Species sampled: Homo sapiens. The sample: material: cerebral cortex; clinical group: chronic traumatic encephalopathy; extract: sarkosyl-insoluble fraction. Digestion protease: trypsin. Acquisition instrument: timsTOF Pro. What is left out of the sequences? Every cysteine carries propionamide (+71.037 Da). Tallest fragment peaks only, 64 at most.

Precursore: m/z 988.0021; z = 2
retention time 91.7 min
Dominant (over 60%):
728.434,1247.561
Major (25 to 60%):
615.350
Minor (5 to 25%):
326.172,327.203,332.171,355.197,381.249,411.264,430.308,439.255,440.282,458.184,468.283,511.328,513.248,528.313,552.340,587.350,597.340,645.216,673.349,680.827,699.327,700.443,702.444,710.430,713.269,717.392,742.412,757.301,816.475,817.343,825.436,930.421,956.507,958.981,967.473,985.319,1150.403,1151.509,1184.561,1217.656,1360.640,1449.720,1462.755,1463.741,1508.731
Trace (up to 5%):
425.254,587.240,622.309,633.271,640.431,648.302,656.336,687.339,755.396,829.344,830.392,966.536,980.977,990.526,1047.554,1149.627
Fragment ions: 326.172 b_3 +LPD, 439.255 b_4 +L, 552.340 b_5 +I, 825.436 b_8 +SDA
ID: LPDLISDALFCNGQIER, 70%; else none of these, 30%